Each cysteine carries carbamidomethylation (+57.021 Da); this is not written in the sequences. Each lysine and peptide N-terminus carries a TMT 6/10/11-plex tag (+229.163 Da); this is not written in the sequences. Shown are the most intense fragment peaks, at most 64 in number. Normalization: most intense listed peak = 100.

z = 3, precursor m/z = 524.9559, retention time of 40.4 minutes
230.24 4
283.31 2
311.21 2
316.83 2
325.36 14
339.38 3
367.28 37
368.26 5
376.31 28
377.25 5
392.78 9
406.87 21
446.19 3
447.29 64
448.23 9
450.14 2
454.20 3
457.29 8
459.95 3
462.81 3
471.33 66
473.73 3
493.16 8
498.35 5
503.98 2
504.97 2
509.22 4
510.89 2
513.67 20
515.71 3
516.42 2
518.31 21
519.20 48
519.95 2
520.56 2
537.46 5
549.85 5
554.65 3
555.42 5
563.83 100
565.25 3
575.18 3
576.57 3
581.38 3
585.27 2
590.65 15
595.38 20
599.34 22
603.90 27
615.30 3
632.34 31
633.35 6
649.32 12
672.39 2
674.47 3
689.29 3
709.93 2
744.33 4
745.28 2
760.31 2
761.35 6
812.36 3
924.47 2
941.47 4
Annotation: b4^2 (325.36), b1 (367.28), b1 isotope (368.26), y1 (376.31), y1 isotope (377.25), b5^2 (406.87), y2 (447.29), y2 isotope (448.23), b6^2 (471.33), y3 (518.31), b8^2 (563.83), b9-18^2 or b9-17^2 (590.65), b9^2 (599.34), y9^2 (603.90), y4-17 (615.30), y4 (632.34), y4 isotope (633.35), b4 (649.32), y5-17 (744.33), y5-17 isotope (745.28), y5 (761.35), b5 (812.36), y6 (924.47), b6 (941.47)
First choice: HPGQYENAAK 99%
Mods: only the fixed ones
Matched intensity: 71%
Protein: Dynein light chain (PAPYR_5726, A0ABQ8UH05)
Species: Paratrimastix pyriformis
Measured neutral mass: 1571.846 Da
Residues whose order the peaks leave open: P2-Q4

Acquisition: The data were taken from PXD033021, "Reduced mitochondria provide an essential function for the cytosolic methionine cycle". This one is from Paratrimastix pyriformis. Digestion: trypsin. Tandem mass spectra were obtained on Orbitrap Fusion by means of CID fragmentation. Fragment masses are of low resolution, good to about 0.5 m/z.